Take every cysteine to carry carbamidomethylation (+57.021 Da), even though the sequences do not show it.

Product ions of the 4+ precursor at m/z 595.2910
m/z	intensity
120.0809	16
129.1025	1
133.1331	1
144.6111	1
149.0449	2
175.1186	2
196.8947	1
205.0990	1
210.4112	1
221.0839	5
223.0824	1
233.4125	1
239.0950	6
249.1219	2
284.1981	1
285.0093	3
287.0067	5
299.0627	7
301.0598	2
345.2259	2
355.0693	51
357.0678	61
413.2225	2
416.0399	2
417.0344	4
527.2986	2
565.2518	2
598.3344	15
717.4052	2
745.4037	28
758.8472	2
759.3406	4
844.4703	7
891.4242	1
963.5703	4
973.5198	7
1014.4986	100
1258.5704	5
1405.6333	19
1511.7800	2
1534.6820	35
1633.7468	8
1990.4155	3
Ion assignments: y1 = 175.1186; y3 = 345.2259; y9 = 1014.4986; y11 = 1258.5704; y12 = 1405.6333; y13 = 1534.6820; y14 = 1633.7468; b5 = 527.2986; b6 = 598.3344; b7 = 745.4037; b8 = 844.4703; b9 = 973.5198; y13-H2O^2+ = 758.8472; a7 = 717.4052; Imm-F = 120.0809
Top hit: KGPPFAFVEFEDPRDADDAVR
Confidence: 90%
Modified residues: none
Chemical formula: C107H156N28O34
Calculated monoisotopic mass: 2377.1339 Da
Matched intensity: 58%
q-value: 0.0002
Order not fixed by the main ion series: K1-F5, E11-D12, P13-D18, A19-V20

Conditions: The study covers Spodoptera frugiperda and Trichoplusia ni. The sample: strain: High Five; material: cells; extract: tryptic peptides, high pH reversed-phase prefractionated; method: MaxQuant Andromeda peak list, HCD FTMS. Protein cleavage by trypsin. Note that fragments of known charge are reported as if singly charged.